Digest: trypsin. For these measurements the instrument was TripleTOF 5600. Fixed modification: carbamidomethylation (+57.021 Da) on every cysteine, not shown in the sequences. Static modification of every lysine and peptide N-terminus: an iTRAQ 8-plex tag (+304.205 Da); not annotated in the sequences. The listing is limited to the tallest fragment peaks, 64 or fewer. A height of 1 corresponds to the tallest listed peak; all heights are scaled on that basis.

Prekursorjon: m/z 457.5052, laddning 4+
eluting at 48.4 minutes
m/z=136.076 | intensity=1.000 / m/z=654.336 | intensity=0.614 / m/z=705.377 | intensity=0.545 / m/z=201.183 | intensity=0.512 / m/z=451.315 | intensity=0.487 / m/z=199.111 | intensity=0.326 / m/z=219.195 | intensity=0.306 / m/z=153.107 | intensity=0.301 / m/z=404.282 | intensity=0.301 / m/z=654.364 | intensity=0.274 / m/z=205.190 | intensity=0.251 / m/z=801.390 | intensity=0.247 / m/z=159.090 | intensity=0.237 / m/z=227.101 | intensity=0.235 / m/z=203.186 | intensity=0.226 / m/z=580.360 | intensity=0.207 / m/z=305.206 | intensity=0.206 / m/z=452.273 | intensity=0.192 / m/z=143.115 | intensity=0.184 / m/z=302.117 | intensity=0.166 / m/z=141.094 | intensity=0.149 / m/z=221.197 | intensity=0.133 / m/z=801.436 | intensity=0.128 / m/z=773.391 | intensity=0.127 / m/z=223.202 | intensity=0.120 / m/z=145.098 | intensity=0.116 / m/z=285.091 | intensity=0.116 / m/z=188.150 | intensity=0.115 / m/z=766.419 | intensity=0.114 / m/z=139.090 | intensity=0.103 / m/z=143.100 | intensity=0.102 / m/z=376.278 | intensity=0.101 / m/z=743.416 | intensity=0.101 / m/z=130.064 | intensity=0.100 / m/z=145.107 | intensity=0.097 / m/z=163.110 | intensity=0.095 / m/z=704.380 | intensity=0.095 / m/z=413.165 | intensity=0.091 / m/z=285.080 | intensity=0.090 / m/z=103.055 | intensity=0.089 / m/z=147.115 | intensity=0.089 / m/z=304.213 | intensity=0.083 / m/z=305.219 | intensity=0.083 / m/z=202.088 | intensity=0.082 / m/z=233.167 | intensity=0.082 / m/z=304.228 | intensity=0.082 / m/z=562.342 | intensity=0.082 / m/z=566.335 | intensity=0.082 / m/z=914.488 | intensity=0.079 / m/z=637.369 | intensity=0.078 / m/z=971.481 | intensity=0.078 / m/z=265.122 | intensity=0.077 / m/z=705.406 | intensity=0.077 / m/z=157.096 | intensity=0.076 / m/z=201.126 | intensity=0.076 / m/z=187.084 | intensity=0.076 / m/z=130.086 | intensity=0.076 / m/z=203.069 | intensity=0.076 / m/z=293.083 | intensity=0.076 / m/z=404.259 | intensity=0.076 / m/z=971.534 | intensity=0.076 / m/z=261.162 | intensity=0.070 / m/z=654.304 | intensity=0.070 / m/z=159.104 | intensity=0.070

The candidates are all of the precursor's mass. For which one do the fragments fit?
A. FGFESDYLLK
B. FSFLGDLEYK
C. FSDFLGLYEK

C, sequence FSDFLGLYEK. How many b and y ions match? 2 for A, 4 for B and 6 for C.

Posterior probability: 99%
Fragment matches:
- y1, 451.315
- y2, 580.360
- y3, 743.416
- b1, 452.273
- b3, 654.336
- b4, 801.390
- b5, 914.488
- y2-H2O, 562.342
- imm. Y, 136.076